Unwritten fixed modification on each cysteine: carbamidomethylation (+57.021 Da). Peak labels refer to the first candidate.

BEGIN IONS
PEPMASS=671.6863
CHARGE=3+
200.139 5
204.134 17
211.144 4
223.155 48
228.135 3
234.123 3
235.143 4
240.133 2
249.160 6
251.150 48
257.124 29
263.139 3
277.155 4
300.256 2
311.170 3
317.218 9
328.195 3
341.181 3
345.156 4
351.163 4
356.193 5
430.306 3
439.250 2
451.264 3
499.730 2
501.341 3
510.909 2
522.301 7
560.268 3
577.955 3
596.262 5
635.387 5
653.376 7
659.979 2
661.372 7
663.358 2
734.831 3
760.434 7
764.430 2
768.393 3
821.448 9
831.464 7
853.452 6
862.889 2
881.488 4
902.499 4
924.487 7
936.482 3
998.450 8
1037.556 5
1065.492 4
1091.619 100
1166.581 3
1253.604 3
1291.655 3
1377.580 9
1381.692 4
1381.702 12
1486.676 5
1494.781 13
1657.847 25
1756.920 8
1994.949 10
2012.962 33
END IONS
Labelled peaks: 204.134 (y2 +GK) | 317.218 (y3 +L) | 430.306 (y4 +L) | 501.341 (y5 +A) | 661.372 (y6 +C) | 760.434 (y7 +V) | 831.464 (y8 +A) | 902.499 (y9 +A) | 1381.702 (y14) | 1494.781 (y15 +L) | 1657.847 (y16 +Y) | 1756.920 (y17 +V) | 257.124 (b3 +GAQ) | 356.193 (b4 +V) | 998.450 (b10) | 1253.604 (b13 +LAA) | 328.195 (a4) | 345.156 (int CAL)
Ranking: {"GAQVYLGSAELAAVCALLGK + a sodium ion in place of a proton (+21.982 Da) (site open)": "90%"}
Protein: Aconitate hydratase B (acnB, A0ABT6EV54); Location: 796-815

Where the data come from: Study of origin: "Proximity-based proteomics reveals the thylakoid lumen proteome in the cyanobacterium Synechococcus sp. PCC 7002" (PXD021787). The study covers Synechococcus sp. and Picosynechococcus sp. PCC 7002. The sample: strain: PCC 7002; material: cells; medium: A+ medium, 37 °C, continuous light; treatment: biotin-phenol 2.5 mM 30 min then H2O2 10 mM 1 min (APEX2 labelling); extract: streptavidin enrichment of biotinylated proteins, on-bead trypsin digest. Proteins were proteolysed with trypsin. Spectrometer: Q Exactive HF-X. Multiply charged fragments may be listed at their singly charged m/z, since the data were charge-deconvoluted.